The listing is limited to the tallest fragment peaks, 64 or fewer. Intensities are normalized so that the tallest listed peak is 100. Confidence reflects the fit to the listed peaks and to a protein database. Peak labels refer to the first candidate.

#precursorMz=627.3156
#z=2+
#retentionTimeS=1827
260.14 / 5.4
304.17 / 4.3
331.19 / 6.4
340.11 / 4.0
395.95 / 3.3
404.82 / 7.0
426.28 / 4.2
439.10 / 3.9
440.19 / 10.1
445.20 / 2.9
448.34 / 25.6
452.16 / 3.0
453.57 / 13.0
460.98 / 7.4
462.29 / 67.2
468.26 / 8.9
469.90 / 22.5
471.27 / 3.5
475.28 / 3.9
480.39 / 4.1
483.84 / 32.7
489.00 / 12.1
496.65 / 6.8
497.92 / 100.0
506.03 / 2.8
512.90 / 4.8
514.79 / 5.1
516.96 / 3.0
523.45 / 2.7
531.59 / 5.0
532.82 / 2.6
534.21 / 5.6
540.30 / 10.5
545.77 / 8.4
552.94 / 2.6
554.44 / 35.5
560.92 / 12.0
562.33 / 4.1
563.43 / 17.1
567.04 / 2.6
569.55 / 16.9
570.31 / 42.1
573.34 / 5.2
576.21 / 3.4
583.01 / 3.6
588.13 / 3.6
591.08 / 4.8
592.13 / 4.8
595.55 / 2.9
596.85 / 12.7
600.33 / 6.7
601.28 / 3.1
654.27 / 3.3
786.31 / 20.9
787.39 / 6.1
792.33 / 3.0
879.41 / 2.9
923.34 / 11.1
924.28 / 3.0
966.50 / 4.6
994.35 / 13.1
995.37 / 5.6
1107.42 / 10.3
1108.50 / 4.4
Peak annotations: {"y2": 260.14, "y3": 331.19, "y4": 468.26, "y6": 654.27, "y8++": 469.90, "y9++": 534.21, "b5": 600.33, "b7": 786.31, "b8": 923.34, "b8++": 462.29, "b9": 994.35, "b9++": 497.92, "b10": 1107.42, "b10++": 554.44, "y7-H2O": 792.33, "y10-H2O++": 560.92, "b5 13C": 601.28, "b7 13C": 787.39, "b8 13C": 924.28, "b9 13C": 995.37, "b10 13C": 1108.50}
Candidates:
- DAEQRGEHALK | 0.99
Precursor error: +0.5 ppm; Bonds covered: 7 of 10

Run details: The sample comes from Schizosaccharomyces pombe OY26. For digestion, Asp-N was used. Measured on LTQ Orbitrap Elite (CID). Low-resolution MS/MS; allow 0.5 m/z on fragment masses.